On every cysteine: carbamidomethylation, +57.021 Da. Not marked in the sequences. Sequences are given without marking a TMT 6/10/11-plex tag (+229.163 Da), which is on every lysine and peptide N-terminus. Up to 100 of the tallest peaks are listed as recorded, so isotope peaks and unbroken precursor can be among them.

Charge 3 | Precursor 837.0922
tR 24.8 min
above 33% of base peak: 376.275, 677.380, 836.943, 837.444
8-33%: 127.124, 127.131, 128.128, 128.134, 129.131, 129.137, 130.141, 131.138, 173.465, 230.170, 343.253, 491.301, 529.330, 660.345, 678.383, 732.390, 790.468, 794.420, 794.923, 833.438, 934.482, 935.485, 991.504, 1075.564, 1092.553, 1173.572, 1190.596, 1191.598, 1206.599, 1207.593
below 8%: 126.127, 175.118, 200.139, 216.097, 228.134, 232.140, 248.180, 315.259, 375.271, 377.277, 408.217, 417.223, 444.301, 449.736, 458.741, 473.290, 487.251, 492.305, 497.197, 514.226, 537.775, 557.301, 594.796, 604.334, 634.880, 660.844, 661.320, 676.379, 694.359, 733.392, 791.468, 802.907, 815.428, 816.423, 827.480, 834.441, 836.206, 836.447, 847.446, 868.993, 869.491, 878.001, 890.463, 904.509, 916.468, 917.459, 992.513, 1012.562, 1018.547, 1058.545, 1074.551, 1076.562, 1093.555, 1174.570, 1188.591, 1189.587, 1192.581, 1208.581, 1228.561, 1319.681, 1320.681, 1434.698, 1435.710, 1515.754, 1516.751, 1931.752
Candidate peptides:
1. ITCQTTGTNIN(deam)GNNIWDK	0.99
PTMs: deamidation on N11
Formula: C101[13C]8H175N27[15N]2O36S
Matched intensity: 65%
Backbone bonds with an ion: 17 of 17
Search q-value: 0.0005
Species: Chaetomium thermophilum
Neutral mass: 2508.255 Da
Interpreted peaks:
ion	m/z
y3	677.380
y1	376.275
y2	491.301
tag ion	230.170
b5	833.438
y8	1190.596
b9	1206.599
y3 iso1	678.383
b4	732.390
b6	934.482
y4	790.468
b9 iso1	1207.593
b8	1092.553
y7	1075.564
tag reporter	131.138
tag reporter	128.128
tag reporter	128.134
b1	343.253
tag reporter	129.137
tag reporter	127.131
b7	991.504
tag reporter	130.141
y8 iso1	1191.598
y8-NH3	1173.572
tag reporter	129.131
b6 iso1	935.485
tag reporter	127.124
y5	904.509
tag reporter	126.127
b10	1319.681
b8-H2O	1074.551
y7 iso1	1076.562
b5 iso1	834.441
b11	1434.698
b8 iso1	1093.555
b3	604.334
b6-H2O	916.468
b2	444.301
y4 iso1	791.468
TN internal	216.097
b5-H2O	815.428
y6	1018.547
NI-CO internal	200.139
b4 iso1	733.392
b11 iso1	1435.710
b10 iso1	1320.681
y2-H2O	473.290
b9-H2O	1188.591
y7-NH3	1058.545
a1	315.259
b7 iso1	992.513
b9-H2O iso1	1189.587
y1 iso1	377.277
y8-NH3 iso1	1174.570
y2 iso1	492.305
NI internal	228.134
b6-NH3	917.459

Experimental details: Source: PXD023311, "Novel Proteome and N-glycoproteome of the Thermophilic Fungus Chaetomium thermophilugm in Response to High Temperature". The biological material was derived from Thermochaetoides thermophila. Experimental condition: strain: CGMCC 3.17990; material: mycelium; medium: CCM medium; time: 3 days growth; temperature: 30, 50 and 55 °C mixed in one TMT set; fraction: 4. The proteins underwent trypsin digestion. The measurements used Q Exactive Plus as the mass spectrometer and HCD for fragmentation.